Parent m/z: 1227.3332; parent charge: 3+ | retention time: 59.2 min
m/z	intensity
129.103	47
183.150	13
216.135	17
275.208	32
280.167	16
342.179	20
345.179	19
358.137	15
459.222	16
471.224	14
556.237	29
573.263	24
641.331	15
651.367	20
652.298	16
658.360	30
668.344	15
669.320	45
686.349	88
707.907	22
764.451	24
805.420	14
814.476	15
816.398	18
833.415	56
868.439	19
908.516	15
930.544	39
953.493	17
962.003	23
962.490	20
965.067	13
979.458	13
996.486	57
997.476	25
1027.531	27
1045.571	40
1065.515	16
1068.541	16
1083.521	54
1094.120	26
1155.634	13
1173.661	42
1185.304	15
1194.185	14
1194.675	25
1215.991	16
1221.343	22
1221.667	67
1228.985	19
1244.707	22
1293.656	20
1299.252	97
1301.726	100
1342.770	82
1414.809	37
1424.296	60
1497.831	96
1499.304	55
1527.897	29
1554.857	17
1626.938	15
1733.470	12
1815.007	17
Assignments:
ion	m/z
y2 +KK	275.208
y8	930.544
y9 +D	1045.571
y10 +K	1173.661
y11 +A	1244.707
y12 +G	1301.726
y12^2+	651.367
y13 +L	1414.809
y13^2+	707.907
y14 +L	1527.897
y14^2+	764.451
y17 +GMV	1815.007
y21^2+	1094.120
y23^2+ +SI	1194.185
y25^2+ +PI	1299.252
y26^2+ +S	1342.770
y27^2+ +Y	1424.296
y28^2+ +F	1497.831
y32^3+	1155.634
b2 +SK	216.135
b3 +E	345.179
b4 +N	459.222
b5 +N	573.263
b6 +I	686.349
b7 +F	833.415
b8 +Y	996.486
b9 +S	1083.521
b11 +PI	1293.656
b18^2+	962.003
b19^2+ +M	1027.531
y1-H2O	129.103
b5-NH3	556.237
b6-H2O	668.344
b6-NH3	669.320
b7-NH3	816.398
b8-NH3	979.458
b9-H2O	1065.515
b16-NH3^2+	868.439
b18-NH3^2+	953.493
b20-NH3^2+	1068.541
a6	658.360
a7	805.420
p-H2O^3+	1221.343
p-NH3^3+	1221.667
internal NNI	342.179
internal ENN	358.137
internal ENNI	471.224
Proposed sequence: SKENNIFYSPISITSALGMVLLGAKDNTAQQIKK (confidence 99%)
Species: Homo sapiens
Residues the ladder does not order: S1-K2, P10-I11, S12-I13, T14-L17, N27-I32

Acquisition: The origin of the sample is Homo sapiens. The peptides come from proteins digested with trypsin. Fragmentation = HCD.